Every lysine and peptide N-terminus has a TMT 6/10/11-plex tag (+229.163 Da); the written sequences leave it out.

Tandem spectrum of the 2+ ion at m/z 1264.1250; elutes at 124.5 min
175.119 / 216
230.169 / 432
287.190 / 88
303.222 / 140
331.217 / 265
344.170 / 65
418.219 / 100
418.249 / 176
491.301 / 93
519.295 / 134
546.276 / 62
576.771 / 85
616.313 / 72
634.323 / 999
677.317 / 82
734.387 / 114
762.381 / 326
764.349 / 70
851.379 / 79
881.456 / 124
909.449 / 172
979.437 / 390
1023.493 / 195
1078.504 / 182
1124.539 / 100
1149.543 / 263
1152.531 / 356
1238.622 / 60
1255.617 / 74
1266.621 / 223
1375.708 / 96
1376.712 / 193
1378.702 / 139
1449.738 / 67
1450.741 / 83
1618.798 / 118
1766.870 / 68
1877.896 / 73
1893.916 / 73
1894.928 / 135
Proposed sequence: TSTDQFNELLAVGASSMQGWR
Conf.: 99%
Modifications: only the fixed ones; Chemical formula: C106[13C]4H172N29[15N]O36S; Precursor error: -0.8 ppm; Intensity explained: 88%; Bonds covered: 17 of 20; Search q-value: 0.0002; From protein: Probable protein phosphatase CG10417 (CG10417, Q7K4Q5); Protein's organism: Drosophila melanogaster; Precursor neutral mass: 2526.235 Da; Order taken from the database: G13-A14, G19-W20
Labelled peaks: 175.119: y1, 418.219: y3, 546.276: y4, 677.317: y5, 764.349: y6, 851.379: y7, 979.437: y9, 1078.504: y10, 1149.543: y11, 1375.708: y13, 1618.798: y15, 1893.916: y17, 331.217: b1, 418.249: b2, 519.295: b3, 634.323: b4, 762.381: b5, 909.449: b6, 1023.493: b7, 1152.531: b8, 1378.702: b10, 1449.738: b11, 344.170: y2-NH3, 616.313: b4-H2O, 303.222: a1, 491.301: a3, 734.387: a5, 881.456: a6, 1124.539: a8, 1255.617: parent-NH3++, 230.169: cleaved tag, 1450.741: b11 13C, 1894.928: y17 13C

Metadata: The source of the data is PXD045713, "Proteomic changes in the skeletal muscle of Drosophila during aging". Origin (species): Drosophila melanogaster. Digestion enzyme: trypsin. Recorded with HCD fragmentation (instrument: Orbitrap Fusion).